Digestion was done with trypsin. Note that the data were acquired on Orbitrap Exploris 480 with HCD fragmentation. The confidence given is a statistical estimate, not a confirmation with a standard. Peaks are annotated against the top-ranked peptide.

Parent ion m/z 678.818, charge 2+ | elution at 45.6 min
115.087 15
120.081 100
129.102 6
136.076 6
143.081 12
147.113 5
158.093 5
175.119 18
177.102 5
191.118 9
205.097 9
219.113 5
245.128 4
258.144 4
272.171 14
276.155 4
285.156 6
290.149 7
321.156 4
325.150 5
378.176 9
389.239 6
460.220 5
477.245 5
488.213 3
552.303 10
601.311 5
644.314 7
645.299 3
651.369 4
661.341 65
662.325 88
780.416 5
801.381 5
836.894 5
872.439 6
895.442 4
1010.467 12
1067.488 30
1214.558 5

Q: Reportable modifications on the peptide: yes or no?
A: Yep: deamidation on N5.

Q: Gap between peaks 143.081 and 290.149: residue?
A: The observed gap, 147.068, agrees with the residue mass of phenylalanine (F), 147.068.

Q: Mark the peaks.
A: {"a2": 115.087, "immonium F": 120.081, "y1-18": 129.102, "immonium Y": 136.076, "b2": 143.081, "y1": 147.113, "int(FG-28)": 177.102, "int(AF-28)": 191.118, "int(FG)": 205.097, "int(AF)": 219.113, "y2-18": 258.144, "y2": 276.155, "b3": 290.149, "y3": 389.239, "y4": 552.303, "y5": 651.369, "y6": 780.416, "y7": 895.442, "y8": 1010.467, "y9": 1067.488, "y10": 1214.558}

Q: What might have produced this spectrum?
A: AAFGN[+0.9840]DEVYIEK [firm, 99%]

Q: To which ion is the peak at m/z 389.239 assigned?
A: m/z 389.239 is y3: the last 3 residues (IEK), charge 1+.

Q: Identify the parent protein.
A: Biotin carboxylase (Pden_1271, A1B1I2), residues 190 to 201.

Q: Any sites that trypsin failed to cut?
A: No.